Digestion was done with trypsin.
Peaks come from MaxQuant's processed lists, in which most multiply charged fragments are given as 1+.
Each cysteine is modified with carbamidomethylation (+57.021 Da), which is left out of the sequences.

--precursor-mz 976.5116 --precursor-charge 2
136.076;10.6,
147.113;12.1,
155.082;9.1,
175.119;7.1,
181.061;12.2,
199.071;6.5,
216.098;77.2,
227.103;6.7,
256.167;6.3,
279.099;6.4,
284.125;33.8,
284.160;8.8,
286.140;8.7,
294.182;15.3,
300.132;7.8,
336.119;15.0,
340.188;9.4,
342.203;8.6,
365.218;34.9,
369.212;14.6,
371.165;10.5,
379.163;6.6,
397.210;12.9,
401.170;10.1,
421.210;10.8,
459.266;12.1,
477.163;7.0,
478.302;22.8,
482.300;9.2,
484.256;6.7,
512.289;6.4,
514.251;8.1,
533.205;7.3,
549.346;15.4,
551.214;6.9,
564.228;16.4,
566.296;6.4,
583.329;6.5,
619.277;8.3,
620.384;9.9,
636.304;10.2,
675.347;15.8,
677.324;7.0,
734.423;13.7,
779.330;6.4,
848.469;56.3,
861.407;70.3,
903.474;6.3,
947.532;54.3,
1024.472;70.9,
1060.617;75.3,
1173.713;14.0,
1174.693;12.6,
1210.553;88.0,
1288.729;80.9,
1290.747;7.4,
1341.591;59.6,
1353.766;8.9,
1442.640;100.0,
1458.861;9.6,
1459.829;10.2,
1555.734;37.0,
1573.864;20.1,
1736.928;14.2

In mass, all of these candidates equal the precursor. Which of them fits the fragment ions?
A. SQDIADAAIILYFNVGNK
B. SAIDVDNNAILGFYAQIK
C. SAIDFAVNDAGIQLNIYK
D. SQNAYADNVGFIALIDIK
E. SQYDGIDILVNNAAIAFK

Option E. b and y ions with a match: 3 for A, 1 for B, 1 for C, 4 for D and 18 for E.

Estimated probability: 99%
Explained peaks: 136.08 -> Y immonium | 147.11 -> y1 | 199.07 -> b2-NH3 | 216.10 -> b2 | 256.17 -> internal-AAI | 279.10 -> internal-YD | 286.14 -> internal-DGI | 294.18 -> y2 | 300.13 -> internal-NNA | 336.12 -> internal-YDG | 342.20 -> internal-IDI | 365.22 -> y3 | 379.16 -> b3 | 401.17 -> internal-DGID | 477.16 -> b4-NH3 | 478.30 -> y4 | 533.21 -> b5-H2O | 549.35 -> y5 | 551.21 -> b5 | 620.38 -> y6 | 734.42 -> y7 | 779.33 -> b7 | 848.47 -> y8 | 947.53 -> y9 | 1060.62 -> y10 | 1173.71 -> y11 | 1288.73 -> y12 | 1573.86 -> y15 | 1736.93 -> y16